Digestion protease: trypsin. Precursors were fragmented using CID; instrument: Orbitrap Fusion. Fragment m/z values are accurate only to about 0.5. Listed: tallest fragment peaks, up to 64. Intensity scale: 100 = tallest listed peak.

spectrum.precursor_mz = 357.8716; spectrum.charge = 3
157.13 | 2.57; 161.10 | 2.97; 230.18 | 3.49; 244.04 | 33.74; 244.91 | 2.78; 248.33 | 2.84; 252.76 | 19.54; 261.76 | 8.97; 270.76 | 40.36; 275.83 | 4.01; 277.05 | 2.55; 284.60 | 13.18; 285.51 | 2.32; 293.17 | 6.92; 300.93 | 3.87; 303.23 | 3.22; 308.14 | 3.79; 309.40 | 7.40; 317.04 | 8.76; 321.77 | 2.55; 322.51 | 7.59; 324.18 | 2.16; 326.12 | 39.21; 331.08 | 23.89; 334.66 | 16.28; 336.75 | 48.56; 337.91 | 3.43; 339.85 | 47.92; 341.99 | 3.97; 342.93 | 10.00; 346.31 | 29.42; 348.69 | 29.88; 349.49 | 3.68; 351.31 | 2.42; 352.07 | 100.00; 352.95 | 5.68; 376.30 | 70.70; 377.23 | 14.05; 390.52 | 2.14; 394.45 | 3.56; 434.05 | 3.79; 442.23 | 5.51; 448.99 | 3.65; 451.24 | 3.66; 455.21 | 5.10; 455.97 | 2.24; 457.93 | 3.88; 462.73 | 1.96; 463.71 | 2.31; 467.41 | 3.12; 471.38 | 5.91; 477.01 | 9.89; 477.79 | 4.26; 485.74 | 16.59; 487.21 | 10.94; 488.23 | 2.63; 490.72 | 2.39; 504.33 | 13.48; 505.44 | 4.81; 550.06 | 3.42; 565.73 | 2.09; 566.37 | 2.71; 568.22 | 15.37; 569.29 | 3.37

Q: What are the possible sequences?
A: TSHEIQK[+229.1629]
ID confidence: 99%

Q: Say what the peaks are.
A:
- 376.30: y1
- 504.33: y2
- 252.76: y2++
- 485.74: y6++
- 326.12: b3
- 455.21: b4
- 568.22: b5
- 284.60: b5++
- 348.69: b6++
- 487.21: y2-NH3
- 339.85: b6-H2O++
- 352.07: parent-H2O+++
- 377.23: y1 isotope
- 488.23: y2-NH3 isotope
- 505.44: y2 isotope
- 569.29: b5 isotope

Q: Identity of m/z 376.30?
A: The ion at m/z 376.30 is y1, corresponding to the last residue (K), charge 1+.